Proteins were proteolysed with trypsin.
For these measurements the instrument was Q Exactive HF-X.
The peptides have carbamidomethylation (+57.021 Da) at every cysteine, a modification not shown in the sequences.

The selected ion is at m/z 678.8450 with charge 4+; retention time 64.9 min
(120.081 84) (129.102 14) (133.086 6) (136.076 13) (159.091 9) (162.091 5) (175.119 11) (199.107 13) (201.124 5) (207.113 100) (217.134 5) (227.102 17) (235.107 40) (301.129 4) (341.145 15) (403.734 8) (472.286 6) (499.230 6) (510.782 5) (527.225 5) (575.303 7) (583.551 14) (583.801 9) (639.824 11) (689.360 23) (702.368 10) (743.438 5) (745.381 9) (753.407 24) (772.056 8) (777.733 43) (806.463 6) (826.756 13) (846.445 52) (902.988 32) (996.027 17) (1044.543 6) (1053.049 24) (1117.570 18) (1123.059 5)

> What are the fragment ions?
175.12 = y1+ +R, 806.46 = y6+, 403.73 = y6++, 510.78 = y8++ +VD, 575.30 = y9++ +E, 639.82 = y10++ +E, 689.36 = y11++ +V, 753.41 = y12++ +K, 846.45 = y13++ +W, 902.99 = y14++ +L, 996.03 = y15++ +W, 1053.05 = y16++ +N, 702.37 = y16+++, 1117.57 = y17++ +E, 745.38 = y17+++, 777.73 = y18+++ +P, 583.55 = y18++++, 826.76 = y19+++ +F, 235.11 = b2+ +SF, 1044.54 = y16-NH3++, 207.11 = a2+, 199.11 = internal PE-CO, 227.10 = internal PE, 301.13 = internal NW, 341.15 = internal PEN, 527.23 = internal PENW, 120.08 = imm(F), 159.09 = imm(W), 583.80 = y18++++ 13C

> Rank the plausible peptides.
* SFFPENWLWKVEEVDRFSQLR (almost certain, 99%)